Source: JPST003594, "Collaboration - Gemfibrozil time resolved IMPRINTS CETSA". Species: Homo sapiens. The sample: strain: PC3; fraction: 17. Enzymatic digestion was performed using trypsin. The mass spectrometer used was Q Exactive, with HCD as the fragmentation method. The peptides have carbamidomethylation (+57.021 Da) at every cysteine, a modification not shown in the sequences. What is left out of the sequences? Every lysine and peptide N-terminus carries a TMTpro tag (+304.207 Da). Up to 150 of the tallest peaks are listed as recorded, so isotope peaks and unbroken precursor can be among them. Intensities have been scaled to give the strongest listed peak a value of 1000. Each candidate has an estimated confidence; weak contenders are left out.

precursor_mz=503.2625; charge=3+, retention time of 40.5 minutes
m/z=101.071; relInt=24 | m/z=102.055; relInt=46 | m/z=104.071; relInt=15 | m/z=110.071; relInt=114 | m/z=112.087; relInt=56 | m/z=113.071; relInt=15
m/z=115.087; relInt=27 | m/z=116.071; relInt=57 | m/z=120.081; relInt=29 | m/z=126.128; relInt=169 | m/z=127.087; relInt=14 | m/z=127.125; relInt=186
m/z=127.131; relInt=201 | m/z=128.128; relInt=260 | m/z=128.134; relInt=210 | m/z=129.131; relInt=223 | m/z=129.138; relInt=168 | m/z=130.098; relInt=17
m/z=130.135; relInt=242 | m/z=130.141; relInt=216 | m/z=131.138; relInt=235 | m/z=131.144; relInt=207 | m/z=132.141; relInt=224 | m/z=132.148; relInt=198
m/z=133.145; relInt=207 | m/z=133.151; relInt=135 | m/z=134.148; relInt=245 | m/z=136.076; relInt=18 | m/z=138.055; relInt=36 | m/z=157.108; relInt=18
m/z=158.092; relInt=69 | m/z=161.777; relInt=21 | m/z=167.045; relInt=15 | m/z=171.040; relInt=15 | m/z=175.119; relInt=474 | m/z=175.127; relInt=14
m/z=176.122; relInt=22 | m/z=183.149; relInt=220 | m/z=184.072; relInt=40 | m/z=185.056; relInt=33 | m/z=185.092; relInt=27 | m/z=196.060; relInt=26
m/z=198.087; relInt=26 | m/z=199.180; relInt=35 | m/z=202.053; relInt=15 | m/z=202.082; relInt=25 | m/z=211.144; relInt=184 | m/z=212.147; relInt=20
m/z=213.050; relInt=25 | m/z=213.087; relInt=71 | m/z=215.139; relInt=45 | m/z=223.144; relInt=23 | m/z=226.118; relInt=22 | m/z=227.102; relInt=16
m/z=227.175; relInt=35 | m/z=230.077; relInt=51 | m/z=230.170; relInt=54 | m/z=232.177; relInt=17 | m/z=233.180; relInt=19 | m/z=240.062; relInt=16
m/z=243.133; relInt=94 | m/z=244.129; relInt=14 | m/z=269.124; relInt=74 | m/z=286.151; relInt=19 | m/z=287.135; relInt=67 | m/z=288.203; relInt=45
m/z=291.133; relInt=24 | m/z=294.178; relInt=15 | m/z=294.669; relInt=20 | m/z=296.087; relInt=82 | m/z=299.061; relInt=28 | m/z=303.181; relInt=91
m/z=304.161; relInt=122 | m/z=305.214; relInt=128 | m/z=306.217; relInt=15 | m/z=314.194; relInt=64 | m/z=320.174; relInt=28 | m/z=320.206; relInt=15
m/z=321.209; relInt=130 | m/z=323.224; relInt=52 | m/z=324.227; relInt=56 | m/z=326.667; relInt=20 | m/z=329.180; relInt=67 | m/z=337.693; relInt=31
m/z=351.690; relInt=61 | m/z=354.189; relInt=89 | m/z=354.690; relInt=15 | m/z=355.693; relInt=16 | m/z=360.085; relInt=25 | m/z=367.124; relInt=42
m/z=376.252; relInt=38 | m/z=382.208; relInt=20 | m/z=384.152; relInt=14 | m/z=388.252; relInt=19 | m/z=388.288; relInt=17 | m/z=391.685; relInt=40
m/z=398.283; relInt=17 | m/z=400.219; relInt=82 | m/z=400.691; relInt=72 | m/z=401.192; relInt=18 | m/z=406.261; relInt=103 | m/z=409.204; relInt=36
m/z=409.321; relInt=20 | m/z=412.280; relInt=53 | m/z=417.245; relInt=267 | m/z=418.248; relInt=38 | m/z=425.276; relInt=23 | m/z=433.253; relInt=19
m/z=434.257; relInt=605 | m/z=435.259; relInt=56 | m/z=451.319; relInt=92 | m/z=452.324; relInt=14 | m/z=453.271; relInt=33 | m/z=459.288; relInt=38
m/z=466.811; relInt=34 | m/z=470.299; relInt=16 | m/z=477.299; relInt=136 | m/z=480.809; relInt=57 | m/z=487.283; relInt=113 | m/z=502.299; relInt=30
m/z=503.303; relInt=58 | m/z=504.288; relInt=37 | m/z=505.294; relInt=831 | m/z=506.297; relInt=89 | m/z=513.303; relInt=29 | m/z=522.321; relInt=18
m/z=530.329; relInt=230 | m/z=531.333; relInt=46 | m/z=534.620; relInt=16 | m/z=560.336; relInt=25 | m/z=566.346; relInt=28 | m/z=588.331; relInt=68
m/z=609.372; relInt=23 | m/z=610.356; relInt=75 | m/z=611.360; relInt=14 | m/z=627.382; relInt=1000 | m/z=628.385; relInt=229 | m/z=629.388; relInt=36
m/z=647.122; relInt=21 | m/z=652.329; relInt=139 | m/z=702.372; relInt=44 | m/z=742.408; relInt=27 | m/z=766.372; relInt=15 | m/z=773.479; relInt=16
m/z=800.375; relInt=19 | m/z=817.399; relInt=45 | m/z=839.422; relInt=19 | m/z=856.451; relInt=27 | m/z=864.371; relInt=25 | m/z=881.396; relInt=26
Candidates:
1. EAM(ox)NDPLLER, probability 99%
Modifications: oxidation on M3
Calculated mass: 1506.7673 Da
Error: -1.1 ppm
Matched intensity: 78%
Cleavages seen: 9 of 9
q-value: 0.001
Taxon: Homo sapiens
Measured neutral mass: 1506.766 Da
Fragment annotation:
- immonium E, 102.06
- immonium R-NH3, 112.09
- reporter, 126.13
- reporter, 127.13
- reporter, 127.13
- reporter, 128.13
- reporter, 128.13
- reporter, 129.13
- reporter, 129.14
- reporter, 130.14
- reporter, 130.14
- reporter, 131.14
- reporter, 131.14
- reporter, 132.14
- reporter, 132.15
- reporter, 133.15
- reporter, 133.15
- reporter, 134.15
- y1-H2O, 157.11
- y1-NH3, 158.09
- y1, 175.12
- y1 isotope, 176.12
- internal PL-CO, 183.15
- internal DP-CO, 185.09
- internal LL-CO, 199.18
- internal ND-CO, 202.08
- internal PL, 211.14
- internal PL isotope, 212.15
- internal DP, 213.09
- internal LE-CO, 215.14
- internal LL, 227.18
- internal ND, 230.08
- internal LE, 243.13
- y2-H2O, 286.15
- y2-NH3, 287.14
- y2, 304.16
- whole tag, 305.21
- whole tag isotope, 306.22
- y5 2+, 314.19
- internal PLL, 324.23
- y3-NH3, 400.22
- a1, 406.26
- y3, 417.25
- y3 isotope, 418.25
- b1, 434.26
- b1 isotope, 435.26
- internal PLLE, 453.27
- a2, 477.30
- b2-H2O, 487.28
- b2, 505.29
- b2 isotope, 506.30
- y4-NH3, 513.30
- y4, 530.33
- y4 isotope, 531.33
- b3-CH4SO, 588.33
- y5-H2O, 609.37
- y5-NH3, 610.36
- y5-NH3 isotope, 611.36
- y5, 627.38
- y5 isotope, 628.39
- y5 2nd isotope, 629.39
- b3, 652.33
- b4-CH4SO, 702.37
- y6, 742.41
- b4, 766.37
- b5-CH4SO, 817.40
- y7-NH3, 839.42
- y7, 856.45
- b5-NH3, 864.37
- b5, 881.40